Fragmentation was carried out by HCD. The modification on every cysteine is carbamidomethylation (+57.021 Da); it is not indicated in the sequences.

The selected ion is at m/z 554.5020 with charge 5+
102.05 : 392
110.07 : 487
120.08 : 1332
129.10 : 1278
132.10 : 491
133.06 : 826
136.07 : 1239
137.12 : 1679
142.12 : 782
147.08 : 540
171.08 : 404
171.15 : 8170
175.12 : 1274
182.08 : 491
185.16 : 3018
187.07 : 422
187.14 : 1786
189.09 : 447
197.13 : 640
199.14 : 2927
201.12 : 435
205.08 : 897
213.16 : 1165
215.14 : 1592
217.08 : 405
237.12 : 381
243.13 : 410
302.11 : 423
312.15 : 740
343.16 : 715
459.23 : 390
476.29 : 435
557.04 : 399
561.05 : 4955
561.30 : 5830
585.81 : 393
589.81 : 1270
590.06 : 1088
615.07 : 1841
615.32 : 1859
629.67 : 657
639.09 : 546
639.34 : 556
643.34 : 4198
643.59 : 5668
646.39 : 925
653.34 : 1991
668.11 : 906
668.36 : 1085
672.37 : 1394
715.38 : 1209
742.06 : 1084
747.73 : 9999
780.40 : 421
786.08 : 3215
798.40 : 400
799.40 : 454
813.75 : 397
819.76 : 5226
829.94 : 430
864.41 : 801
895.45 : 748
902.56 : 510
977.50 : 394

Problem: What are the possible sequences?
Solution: VVITDPEKLDQIRQRESDITKER, probability 0.99

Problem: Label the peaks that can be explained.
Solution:
102.05  immonium E
171.15  a2
175.12  y1
199.14  b2
629.67  y15^3+
646.39  y5
672.37  y16^3+
715.38  y17^3+
747.73  y18^3+
786.08  y19^3+
819.76  y20^3+
829.94  y13^2+

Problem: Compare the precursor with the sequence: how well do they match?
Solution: Theoretical m/z 554.5038; mass error -3.3 ppm.

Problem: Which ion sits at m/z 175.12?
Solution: The annotation at m/z 175.12 is y1, which stands for the last residue (R), charge 1+.

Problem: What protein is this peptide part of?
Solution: T-complex protein 1 subunit alpha (TCP1, P17987), residues 252 to 274.

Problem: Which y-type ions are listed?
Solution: y1, y5, y13, y15, y16, y17, y18, y19 and y20.